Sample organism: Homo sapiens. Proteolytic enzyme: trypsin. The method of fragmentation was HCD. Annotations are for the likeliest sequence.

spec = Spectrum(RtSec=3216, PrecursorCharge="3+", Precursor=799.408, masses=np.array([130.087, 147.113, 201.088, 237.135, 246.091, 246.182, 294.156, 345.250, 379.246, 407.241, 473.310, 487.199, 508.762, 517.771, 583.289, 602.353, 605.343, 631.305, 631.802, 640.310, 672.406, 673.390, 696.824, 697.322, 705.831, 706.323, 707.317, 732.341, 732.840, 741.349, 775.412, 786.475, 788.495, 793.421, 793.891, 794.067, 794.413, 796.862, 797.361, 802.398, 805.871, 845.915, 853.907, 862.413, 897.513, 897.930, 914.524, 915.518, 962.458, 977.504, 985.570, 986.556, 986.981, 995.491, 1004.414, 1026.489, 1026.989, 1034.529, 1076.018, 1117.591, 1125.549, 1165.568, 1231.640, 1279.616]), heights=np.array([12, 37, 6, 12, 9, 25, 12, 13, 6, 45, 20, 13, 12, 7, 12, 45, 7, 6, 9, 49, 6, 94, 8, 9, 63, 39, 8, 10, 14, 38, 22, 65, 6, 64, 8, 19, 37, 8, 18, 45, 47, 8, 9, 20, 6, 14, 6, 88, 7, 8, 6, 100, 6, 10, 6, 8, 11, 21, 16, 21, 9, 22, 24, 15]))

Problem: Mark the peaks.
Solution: y1-NH3 at 130.087, y1 at 147.113, int AE at 201.088, b2 at 237.135, int MN at 246.091, y2 at 246.182, b3 at 294.156, y3 at 345.250, a4 at 379.246, b4 at 407.241, y4 at 473.310, int PSGMN at 487.199, b11-H2O^2 at 508.762, b11^2 at 517.771, b12^2 at 583.289, y5 at 602.353, b6 at 605.343, b13-H2O^2 at 631.305, b13-NH3^2 at 631.802, b13^2 at 640.310, y6 at 673.390, b14-H2O^2 at 696.824, b14-NH3^2 at 697.322, b14^2 at 705.831, b15-H2O^2 at 732.341, b15-NH3^2 at 732.840, b15^2 at 741.349, b8-H2O at 775.412, y7 at 786.475, b8 at 793.421, y15-NH3^2 at 793.891, b16-H2O^2 at 796.862, b16-NH3^2 at 797.361, y15^2 at 802.398, b16^2 at 805.871, y16^2 at 845.915, b17-NH3^2 at 853.907, b17^2 at 862.413, y8-H2O at 897.513, b18^2 at 897.930, y8 at 915.518, b19^2 at 962.458, b10 at 977.504, y9 at 986.556, y19-NH3^2 at 986.981, y19^2 at 995.491, b20^2 at 1026.489, b20^2 isotope at 1026.989, b11 at 1034.529, b21^2 at 1076.018, y10 at 1117.591, b22^2 at 1125.549, b12 at 1165.568, y11 at 1231.640, b13 at 1279.616

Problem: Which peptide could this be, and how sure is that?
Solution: VHGLPTTSPSGMNMAELAQ[Deamidated]QVVK
Posterior probability: 95%
Close rivals: nothing close

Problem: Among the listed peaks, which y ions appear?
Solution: y1, y2, y3, y4, y5, y6, y7, y8, y9, y10, y11, y15, y16 and y19.

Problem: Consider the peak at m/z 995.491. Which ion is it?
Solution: m/z: 995.491 | Ion: y19^2 | Description: the last 19 residues (PTTSPSGMNMAELAQQVVK), charge 2+